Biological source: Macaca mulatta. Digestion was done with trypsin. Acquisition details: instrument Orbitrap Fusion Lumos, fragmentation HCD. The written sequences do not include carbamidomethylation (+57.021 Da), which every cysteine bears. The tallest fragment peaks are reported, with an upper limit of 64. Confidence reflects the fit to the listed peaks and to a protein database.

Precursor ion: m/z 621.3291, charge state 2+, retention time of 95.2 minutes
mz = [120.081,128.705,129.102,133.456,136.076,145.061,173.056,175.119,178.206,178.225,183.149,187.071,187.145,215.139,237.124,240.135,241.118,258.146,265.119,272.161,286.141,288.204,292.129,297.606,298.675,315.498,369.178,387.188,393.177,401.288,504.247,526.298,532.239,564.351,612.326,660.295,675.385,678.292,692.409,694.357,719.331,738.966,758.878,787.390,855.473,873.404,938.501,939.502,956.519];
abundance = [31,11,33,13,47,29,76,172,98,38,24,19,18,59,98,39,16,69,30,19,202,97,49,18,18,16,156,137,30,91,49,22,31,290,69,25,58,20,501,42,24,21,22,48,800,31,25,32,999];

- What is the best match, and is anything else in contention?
  DGLTYQYLIR, probability 99%

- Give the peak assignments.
  - Imm-Y, 136.076
- a2, 145.061
- b2, 173.056
- y1, 175.119
- internal LT-CO, 187.145
- internal LT, 215.139
- internal TY-CO, 237.124
- a3, 258.146
- internal TY, 265.119
- internal GLT, 272.161
- b3, 286.141
- y2, 288.204
- internal YQ, 292.129
- b4-H2O, 369.178
- b4, 387.188
- internal TYQ, 393.177
- y3, 401.288
- y8-H2O++, 526.298
- b5-H2O, 532.239
- y4, 564.351
- precursor-H2O++, 612.326
- b6-H2O, 660.295
- y5-NH3, 675.385
- y5, 692.409
- y6, 855.473
- y7-NH3, 939.502
- y7, 956.519

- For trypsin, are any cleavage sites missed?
  No site was missed.

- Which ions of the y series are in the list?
  y1, y2, y3, y4, y5, y6 and y7.

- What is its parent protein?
  Afamin (AFM, A0A5F7ZHW4), residues 425 to 434; the same sequence is also encoded elsewhere (other genes: 1).

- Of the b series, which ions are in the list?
  b2, b3 and b4.